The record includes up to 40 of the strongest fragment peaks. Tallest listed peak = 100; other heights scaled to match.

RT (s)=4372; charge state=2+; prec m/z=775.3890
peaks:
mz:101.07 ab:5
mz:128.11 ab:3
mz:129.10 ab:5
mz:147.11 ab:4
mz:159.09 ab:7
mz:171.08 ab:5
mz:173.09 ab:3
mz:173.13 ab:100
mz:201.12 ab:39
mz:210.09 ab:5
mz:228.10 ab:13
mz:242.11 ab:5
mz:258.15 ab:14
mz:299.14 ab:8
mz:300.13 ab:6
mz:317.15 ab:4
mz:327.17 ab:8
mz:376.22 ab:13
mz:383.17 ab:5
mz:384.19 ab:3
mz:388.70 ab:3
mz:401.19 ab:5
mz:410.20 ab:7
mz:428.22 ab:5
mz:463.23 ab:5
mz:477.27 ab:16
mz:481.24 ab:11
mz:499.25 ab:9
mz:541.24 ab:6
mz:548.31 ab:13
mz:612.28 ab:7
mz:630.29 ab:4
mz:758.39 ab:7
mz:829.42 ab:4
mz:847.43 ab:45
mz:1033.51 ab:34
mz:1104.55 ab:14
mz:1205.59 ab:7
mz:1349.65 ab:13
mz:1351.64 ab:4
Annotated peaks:
173.13,a2
847.43,y9
201.12,b2
1033.51,y10
477.27,y5
1104.55,y11
258.15,b3
1349.65,y14
376.22,y4
548.31,y6
499.25,b6-H2O
327.17,b4-H2O
159.09,immonium W
1205.59,y12
758.39,y8-H2O
129.10,y1-H2O
401.19,int PMAT
428.22,b5-H2O
317.15,int GSTA
829.42,y9-H2O
147.11,y1
388.70,y8++
173.09,int TA
Candidate peptides:
- TVGSTAWAPMATGTAK (99%)
Formula: C67H108N18O22S | Error: +1.8 ppm | Explained intensity: 79% | Bonds covered: 11 of 15 | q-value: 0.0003 | Cleavage: one end was not made by the enzyme | Order not shown by the fragments: T1-V2, P9-M10, G13-A15

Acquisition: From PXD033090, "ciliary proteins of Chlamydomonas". Material from Chlamydomonas reinhardtii was analysed. Digestion protease: trypsin. The measurements used Q Exactive HF as the mass spectrometer and HCD for fragmentation.